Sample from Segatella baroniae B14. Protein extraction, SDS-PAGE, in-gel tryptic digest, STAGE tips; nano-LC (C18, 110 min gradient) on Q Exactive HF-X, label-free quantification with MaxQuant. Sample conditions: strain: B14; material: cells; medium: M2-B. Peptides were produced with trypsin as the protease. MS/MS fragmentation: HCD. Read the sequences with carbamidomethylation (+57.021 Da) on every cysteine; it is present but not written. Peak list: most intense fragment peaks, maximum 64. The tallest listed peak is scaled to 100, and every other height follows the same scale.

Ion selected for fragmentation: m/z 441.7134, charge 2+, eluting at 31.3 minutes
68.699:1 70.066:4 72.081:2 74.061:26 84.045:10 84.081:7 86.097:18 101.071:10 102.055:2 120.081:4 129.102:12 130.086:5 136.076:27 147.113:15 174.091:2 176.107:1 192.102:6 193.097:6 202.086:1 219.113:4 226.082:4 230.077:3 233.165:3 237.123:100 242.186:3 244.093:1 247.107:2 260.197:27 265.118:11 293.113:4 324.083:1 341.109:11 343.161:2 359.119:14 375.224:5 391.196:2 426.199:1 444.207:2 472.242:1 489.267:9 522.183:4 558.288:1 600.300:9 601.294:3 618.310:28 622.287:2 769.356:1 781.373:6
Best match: TYENDLK, confident
Elemental formula: C38H59N9O15 | Matched intensity: 87% | Backbone bonds with an ion: 6 of 6 | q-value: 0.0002 | Source protein: Cationic outer membrane protein OmpH (ompH_1, D8DT44) | Protein positions: 50-56 | Organism: Segatella baroniae | Observed mass: 881.412 Da | Order taken from the database: none
Fragment matches: a1+ 74.061; Imm-E-H2O 84.045; Imm-K-NH3 84.081; Imm-L/I 86.097; Imm-E 102.055; y1-H2O+ 129.102; y1-NH3+ 130.086; Imm-Y 136.076; y1+ 147.113; internal EN-H2O 226.082; internal ND 230.077; a2+ 237.123; y2-H2O+ 242.186; internal EN 244.093; b2-H2O+ 247.107; y2+ 260.197; b2+ 265.118; internal YE 293.113; internal END-H2O 341.109; internal NDL 343.161; internal END 359.119; y3+ 375.224; y4-NH3+ 472.242; y4+ 489.267; internal YEND 522.183; y5-H2O+ 600.300; y5+ 618.310; y6+ 781.373